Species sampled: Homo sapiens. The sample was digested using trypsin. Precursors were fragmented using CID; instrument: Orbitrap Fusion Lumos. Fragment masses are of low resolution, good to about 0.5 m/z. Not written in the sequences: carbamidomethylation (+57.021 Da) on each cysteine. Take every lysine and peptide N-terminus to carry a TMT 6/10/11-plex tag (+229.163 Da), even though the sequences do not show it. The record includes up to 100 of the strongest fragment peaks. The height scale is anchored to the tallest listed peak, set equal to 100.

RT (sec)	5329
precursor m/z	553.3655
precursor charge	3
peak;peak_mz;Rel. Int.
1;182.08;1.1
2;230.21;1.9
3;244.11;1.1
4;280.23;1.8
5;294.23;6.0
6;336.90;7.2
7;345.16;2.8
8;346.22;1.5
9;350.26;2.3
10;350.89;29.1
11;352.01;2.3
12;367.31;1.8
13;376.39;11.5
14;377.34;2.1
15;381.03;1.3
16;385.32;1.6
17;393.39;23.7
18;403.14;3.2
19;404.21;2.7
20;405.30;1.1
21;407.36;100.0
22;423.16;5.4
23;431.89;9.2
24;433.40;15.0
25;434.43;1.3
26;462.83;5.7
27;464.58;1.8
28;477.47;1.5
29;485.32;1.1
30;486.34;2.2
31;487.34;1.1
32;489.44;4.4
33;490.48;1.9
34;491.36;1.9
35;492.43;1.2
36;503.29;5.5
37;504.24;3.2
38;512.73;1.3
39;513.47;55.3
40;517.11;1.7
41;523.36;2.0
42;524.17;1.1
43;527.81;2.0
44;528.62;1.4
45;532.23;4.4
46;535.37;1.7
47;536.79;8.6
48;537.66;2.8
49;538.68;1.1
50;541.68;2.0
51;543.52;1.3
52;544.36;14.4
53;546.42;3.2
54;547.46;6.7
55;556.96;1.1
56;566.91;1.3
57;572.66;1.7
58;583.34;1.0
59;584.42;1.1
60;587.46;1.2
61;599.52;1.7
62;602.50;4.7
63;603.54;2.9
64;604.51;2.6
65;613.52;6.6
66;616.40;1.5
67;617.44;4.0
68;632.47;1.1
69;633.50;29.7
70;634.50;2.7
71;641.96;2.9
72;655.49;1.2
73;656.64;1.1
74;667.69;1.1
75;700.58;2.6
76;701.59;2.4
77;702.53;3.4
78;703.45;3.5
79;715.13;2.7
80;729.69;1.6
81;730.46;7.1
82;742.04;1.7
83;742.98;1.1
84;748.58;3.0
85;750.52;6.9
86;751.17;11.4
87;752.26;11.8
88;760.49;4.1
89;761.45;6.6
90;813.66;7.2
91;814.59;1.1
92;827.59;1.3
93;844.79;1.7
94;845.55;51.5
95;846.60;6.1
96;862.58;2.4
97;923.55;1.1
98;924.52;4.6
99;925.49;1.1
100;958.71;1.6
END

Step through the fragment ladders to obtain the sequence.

The precursor m/z of 553.3655 at charge 3+ translates to a neutral mass of 1657.075 Da.

y-ion series, C-terminus onward, starting at 19.018 (water plus a proton):
y1 376.39: +357.37 = K(+229.16)
y2 433.40: +57.01 = G
y3 546.42: +113.02 = L/I
y4 633.50: +87.08 = S
y5 748.58: +115.08 = D
y6 845.55: +96.97 = P
Step from the final y ion to the whole peptide (MH+): 812.53 = residues not identified by this step

Starting from a proton (1.007), the b series reads from the N-terminus:
b2 700.58: +699.57 = tentatively K(+229.16) + L/I, after taking off the terminal +229.16, order unknown
b3 813.66: +113.08 = L/I

Reading, N- to C-terminus: [699.57]LPDSLGK (unresolved stretches are given as masses). Read L as L or I.

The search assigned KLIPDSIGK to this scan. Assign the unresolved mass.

699.57 Da is [TMT6plex]-K[TMT6plex]L, whose residues add up to 699.505.
Its calculated mass is 1657.075 Da, and the precursor gives 1657.075.

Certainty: 0.99
Matched peaks:
b2 2+: 350.89
y1: 376.39
y1 isotope: 377.34
b3 2+: 407.36
y2: 433.40
y2 isotope: 434.43
b5 2+: 513.47
y8 2+: 536.79
y3: 546.42
b7 2+: 613.52
y4: 633.50
y4 isotope: 634.50
b8 2+: 641.96
b2: 700.58
y5-H2O: 730.46
y5: 748.58
b3: 813.66
b3 isotope: 814.59
y6: 845.55
y6 isotope: 846.60